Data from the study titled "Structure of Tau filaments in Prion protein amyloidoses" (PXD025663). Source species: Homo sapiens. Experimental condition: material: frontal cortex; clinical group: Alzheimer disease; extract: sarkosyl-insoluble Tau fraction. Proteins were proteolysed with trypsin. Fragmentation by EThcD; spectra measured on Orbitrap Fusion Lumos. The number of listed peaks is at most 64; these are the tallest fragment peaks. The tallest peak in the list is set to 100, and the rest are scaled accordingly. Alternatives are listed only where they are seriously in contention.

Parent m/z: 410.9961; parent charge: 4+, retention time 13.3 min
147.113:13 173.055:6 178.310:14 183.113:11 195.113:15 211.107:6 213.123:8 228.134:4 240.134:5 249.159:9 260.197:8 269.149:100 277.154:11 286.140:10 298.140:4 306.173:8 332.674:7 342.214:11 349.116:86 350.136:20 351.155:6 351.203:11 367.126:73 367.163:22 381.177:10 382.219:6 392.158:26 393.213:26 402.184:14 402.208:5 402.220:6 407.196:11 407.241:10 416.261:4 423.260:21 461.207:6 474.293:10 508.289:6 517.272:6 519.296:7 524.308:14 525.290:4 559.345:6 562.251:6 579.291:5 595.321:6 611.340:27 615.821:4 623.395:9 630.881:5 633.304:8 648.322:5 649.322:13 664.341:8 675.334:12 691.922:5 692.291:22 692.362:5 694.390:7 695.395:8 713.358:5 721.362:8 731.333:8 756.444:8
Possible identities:
1. AGVHIKLPNLGKHEK	90%
Modified residues: none; Chemical formula: C74H125N23O19; Calculated monoisotopic mass: 1639.9522 Da; Matched intensity: 10%; Backbone bonds with an ion: 7 of 14
Assignments:
* 147.113 = y1
* 228.134 = b3
* 382.219 = c4
* 474.293 = c9++
* 525.290 = z4
* 559.345 = c11++
* 623.395 = c6
* 630.881 = z11++
* 691.922 = c13++
* 694.390 = y6-NH3
* 695.395 = z6
* 756.444 = c14++